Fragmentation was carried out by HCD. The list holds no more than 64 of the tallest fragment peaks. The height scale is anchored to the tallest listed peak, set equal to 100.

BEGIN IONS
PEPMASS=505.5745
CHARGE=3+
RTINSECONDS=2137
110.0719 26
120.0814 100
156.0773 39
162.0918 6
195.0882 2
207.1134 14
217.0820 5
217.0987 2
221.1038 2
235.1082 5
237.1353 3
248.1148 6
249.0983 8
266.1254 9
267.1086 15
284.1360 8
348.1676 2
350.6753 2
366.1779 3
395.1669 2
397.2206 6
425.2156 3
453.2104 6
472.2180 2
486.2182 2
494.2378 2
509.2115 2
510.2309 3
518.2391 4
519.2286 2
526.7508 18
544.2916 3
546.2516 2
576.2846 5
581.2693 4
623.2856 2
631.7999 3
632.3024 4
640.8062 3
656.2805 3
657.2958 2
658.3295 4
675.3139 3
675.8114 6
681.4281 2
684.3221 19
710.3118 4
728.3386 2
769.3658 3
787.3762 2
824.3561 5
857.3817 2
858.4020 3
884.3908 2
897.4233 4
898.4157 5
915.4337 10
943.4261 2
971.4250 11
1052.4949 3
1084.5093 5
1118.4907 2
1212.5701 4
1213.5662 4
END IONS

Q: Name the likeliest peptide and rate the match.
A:
* FSEVHGAENFIQH | very high, 99%

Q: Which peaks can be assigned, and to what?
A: imm. F at 120.0814, y1+ at 156.0773, imm. H at 110.0719, y12++ at 684.3221, y9++ at 526.7508, y2-NH3+ at 267.1086, a2+ at 207.1134, b9+ at 971.4250, y8+ at 915.4337, y2-H2O+ at 266.1254, y2+ at 284.1360, y3+ at 397.2206, y12-NH3++ at 675.8114, internal-SEVH at 453.2104, y10++ at 576.2846, y8-NH3+ at 898.4157, b2+ at 235.1082, internal-SE at 217.0820, b11-H2O+ at 1213.5662, y9-NH3++ at 518.2391, y11-H2O++ isotope at 632.3024, y8-H2O+ at 897.4233, y5+ at 658.3295, y11++ at 640.8062, y6-H2O+ at 769.3658, y4+ at 544.2916, internal-VH at 237.1353, y11-H2O++ at 631.7999, internal-EVH at 366.1779, y9+ at 1052.4949, y12-H2O++ at 675.3139, b10+ at 1118.4907, y6+ at 787.3762, b8+ at 857.3817, b6+ at 657.2958, b9++ at 486.2182, b7+ at 728.3386, a9+ at 943.4261, internal-EVH-H2O at 348.1676, internal-HGAE at 395.1669, internal-HG at 195.0882, b2-H2O+ at 217.0987